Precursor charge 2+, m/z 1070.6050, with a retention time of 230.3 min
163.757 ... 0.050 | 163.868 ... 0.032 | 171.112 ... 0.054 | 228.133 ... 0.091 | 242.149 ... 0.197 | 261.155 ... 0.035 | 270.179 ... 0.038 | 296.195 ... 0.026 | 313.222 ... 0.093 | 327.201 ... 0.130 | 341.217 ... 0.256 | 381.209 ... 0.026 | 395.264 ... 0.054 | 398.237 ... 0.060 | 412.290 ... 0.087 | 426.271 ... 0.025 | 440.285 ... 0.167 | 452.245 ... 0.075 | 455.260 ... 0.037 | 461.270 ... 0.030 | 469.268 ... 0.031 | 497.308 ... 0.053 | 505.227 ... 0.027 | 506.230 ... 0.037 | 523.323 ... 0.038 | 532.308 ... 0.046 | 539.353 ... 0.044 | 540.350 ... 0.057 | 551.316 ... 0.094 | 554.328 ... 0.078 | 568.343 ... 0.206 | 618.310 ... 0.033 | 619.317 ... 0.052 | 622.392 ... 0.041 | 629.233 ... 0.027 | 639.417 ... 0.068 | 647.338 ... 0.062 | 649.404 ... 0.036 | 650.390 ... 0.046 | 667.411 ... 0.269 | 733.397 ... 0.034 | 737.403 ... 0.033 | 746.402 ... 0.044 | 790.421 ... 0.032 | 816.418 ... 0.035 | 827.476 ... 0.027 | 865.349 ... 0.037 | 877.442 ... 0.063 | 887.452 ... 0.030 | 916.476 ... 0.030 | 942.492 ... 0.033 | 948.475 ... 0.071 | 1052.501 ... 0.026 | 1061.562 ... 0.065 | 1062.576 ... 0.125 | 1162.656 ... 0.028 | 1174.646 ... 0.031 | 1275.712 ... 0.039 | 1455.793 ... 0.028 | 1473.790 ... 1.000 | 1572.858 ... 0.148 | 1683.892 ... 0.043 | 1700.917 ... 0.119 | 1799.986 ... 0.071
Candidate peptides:
1. GIAVVQVPTTLLAM[Oxidation]VDAAIGGK (near certain, 99%)
Mods: oxidation on M14
Mass error: -0.9 ppm
Matched intensity: 72%
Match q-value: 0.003
Neutral mass: 2139.195 Da
Peak assignments:
b2	171.112
VQ internal	228.133
b3	242.149
y3	261.155
AVV internal	270.179
a4	313.222
VVQ internal	327.201
b4	341.217
AVVQ internal	398.237
a5	412.290
VVQV internal	426.271
b5	440.285
a6	540.350
b6-NH3	551.316
b6	568.343
a7	639.417
b7-H2O	649.404
b7-NH3	650.390
b7	667.411
y15²⁺	737.403
y9	877.442
y10	948.475
y11	1061.562
y12	1174.646
y15-H2O	1455.793
y15	1473.790
y16	1572.858
y17-NH3	1683.892
y17	1700.917
y18	1799.986

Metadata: Protease for the digest: trypsin. The instrument in this experiment was Q Exactive; ions were fragmented by HCD.